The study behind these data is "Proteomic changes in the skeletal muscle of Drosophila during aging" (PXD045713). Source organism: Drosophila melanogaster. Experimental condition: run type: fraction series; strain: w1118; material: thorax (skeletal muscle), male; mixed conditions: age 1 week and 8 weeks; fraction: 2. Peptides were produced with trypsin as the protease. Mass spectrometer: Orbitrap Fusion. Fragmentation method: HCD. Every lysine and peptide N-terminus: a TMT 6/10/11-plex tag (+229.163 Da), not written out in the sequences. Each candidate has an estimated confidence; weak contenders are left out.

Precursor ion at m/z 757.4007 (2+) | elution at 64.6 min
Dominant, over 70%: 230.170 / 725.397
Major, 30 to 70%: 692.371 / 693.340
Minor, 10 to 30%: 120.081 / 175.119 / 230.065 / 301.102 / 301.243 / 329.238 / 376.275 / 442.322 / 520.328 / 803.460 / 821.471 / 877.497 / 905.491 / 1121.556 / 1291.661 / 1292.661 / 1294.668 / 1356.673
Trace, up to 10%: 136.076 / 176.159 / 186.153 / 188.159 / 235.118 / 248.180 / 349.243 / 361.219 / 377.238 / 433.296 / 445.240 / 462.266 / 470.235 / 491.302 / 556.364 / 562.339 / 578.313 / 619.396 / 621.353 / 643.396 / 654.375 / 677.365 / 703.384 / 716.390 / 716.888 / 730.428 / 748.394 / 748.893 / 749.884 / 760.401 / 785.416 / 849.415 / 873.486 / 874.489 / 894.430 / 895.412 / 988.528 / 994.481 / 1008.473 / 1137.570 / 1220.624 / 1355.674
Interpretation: VLNSDFM[Oxidation]TSVR
Estimated confidence: 0.90
Other candidates: none found
Modifications: oxidation on M7; Precursor error: +3.9 ppm; Backbone bonds with an ion: 8 of 10; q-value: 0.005; Order taken from the database: D5-F6, S9-V10
Peak identities:
y1 +R 175.119
y3 +SV 361.219
y4 +T 462.266
b1 +V 329.238
b2 +L 442.322
b3 +N 556.364
b4 +S 643.396
b6 +DF 905.491
y4-17 445.240
y6-64 692.371
y8-64 894.430
y9-64 1008.473
y10-64 1121.556
b7-64 988.528
a1 301.243
a6 877.497
precursor-64^2 725.397
precursor-18^2 748.394
imm F 120.081
whole tag 230.170
precursor-18^2+i 748.893